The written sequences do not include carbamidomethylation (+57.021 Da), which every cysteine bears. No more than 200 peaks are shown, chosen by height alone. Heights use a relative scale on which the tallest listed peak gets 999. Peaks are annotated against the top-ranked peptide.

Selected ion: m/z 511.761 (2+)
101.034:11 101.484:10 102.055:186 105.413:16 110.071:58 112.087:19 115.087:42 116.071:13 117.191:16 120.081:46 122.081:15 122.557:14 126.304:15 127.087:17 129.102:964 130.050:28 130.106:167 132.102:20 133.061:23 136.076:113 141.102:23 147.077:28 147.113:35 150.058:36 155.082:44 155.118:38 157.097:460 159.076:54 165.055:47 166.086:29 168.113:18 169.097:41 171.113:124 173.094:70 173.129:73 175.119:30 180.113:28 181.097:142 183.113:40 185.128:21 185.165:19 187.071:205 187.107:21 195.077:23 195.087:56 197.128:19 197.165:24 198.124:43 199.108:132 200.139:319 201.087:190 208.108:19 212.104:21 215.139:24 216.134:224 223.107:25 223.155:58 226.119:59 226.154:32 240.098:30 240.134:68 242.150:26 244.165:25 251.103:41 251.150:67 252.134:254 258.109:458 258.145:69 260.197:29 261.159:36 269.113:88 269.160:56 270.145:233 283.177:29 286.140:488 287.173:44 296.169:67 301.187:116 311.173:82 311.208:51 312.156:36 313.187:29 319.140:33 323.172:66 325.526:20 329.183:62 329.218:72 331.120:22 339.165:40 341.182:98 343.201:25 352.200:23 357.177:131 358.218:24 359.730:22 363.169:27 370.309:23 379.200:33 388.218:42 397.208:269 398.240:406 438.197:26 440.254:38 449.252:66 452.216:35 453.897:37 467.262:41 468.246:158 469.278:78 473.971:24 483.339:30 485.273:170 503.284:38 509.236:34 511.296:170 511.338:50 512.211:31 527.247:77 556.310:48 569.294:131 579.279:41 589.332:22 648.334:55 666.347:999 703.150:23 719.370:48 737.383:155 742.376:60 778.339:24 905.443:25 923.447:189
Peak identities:
  269.113 y2 +SY
  397.208 y3 +K
  468.246 y4 +A
  569.294 y5 +T
  666.347 y6 +P
  737.383 y7 +A
  923.447 y9 +GE
  157.097 b2 +VG
  286.140 b3 +E
  357.177 b4 +A
  251.103 y2-H2O
  379.200 y3-H2O
  648.334 y6-H2O
  719.370 y7-H2O
  905.443 y9-H2O
  339.165 b4-H2O
  129.102 a2
  258.145 a3
  329.183 a4
  141.102 internal-AP-CO
  155.082 internal-TA-H2O
  159.076 internal-GE-CO
  169.097 internal-AP
  171.113 internal-PT-CO
  173.094 internal-TA
  181.097 internal-PT-H2O
  187.071 internal-GE
  198.124 internal-KS-H2O
  199.108 internal-PT
  200.139 internal-AK
  201.087 internal-EA
  216.134 internal-KS
  240.098 internal-GEA-H2O
  252.134 internal-APT-H2O
  258.109 internal-GEA
  269.160 internal-AKS-H2O
  270.145 internal-APT
  283.177 internal-TAK-H2O
  287.173 internal-AKS
  301.187 internal-TAK
  341.182 internal-APTA
  388.218 internal-TAKS
  398.240 internal-PTAK
  485.273 internal-PTAKS
  102.055 immonium E
  136.076 immonium Y
  130.106 a2 isotope
Sequences that fit:
1) VGEAPTAKSY | secure
Formula: C45H71N11O16
Monoisotopic mass: 1021.5080 Da
Explained intensity: 73%
Protein's organism: Caenorhabditis elegans
Specificity: one end was not made by the enzyme

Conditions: The sample analysed here came from Caenorhabditis elegans. Recorded for this sample: strain: syp-4::ha(ie29); gfp::cosa-1(meIs8); genotype: HA-tagged SYP-4, GFP-tagged COSA-1; material: meiotic nuclei from germline; time: young adult (48 hours after L1); medium: peptone-enriched nematode growth medium with E. coli OP50; treatment: bait: anti-HA antibody (SYP-4::HA); extract: anti-HA immunoprecipitation, in-gel digestion. Digestion was done with chymotrypsin.